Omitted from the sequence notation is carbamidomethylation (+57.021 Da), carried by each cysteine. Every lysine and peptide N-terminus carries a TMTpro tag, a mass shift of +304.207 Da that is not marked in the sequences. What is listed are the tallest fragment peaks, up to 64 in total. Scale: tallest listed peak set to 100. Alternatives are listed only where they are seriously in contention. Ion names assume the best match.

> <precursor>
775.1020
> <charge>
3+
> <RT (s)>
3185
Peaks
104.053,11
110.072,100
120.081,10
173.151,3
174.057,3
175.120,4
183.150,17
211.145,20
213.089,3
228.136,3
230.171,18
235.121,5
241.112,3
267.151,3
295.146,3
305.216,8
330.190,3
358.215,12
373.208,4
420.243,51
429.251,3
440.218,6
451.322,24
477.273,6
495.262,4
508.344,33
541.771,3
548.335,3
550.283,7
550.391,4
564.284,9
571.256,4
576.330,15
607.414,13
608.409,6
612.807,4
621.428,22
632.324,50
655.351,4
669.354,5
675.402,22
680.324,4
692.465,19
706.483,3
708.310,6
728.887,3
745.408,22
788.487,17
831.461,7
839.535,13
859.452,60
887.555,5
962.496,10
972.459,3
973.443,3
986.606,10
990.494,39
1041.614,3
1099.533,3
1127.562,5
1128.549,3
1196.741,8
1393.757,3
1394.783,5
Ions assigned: 451.322 y1; 508.344 y2; 621.428 y3; 692.465 y4; 839.535 y5; 986.606 y6; 1196.741 y8; 420.243 b1; 632.324 b3; 745.408 b4; 859.452 b5; 990.494 b6; 1127.562 b7; 564.284 b7^2+; 612.807 b8^2+; 669.354 b9^2+; 831.461 a5; 962.496 a6; 183.150 int(PL-CO); 211.145 int(PL); 213.089 int(PD); 228.136 int(IN); 235.121 int(HP); 267.151 int(FF-CO); 295.146 int(FF); 358.215 int(PLF); 440.218 int(PDIN); 571.256 int(PDINM); 104.053 M immonium; 110.072 H immonium; 120.081 F immonium; 305.216 tag ion
Suggested sequence: DPDINMHPLFFALGK
P(correct): 99%
Elemental formula: C96[13C]14H169N21[15N]4O27S
Intensity explained: 76%
Protein match: Acyl-CoA (8-3)-desaturase (Fads1, Q920L1)
Location: 232-246
Protein's organism: Mus musculus
Measured neutral mass: 2322.284 Da
Order not fixed by the main ion series: P2-D3

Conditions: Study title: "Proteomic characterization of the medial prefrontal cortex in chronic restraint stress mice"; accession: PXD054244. Source organism: Mus musculus. Sample conditions: material: medial prefrontal cortex. The peptides result from digestion with trypsin. The instrument in this experiment was Orbitrap Fusion Lumos.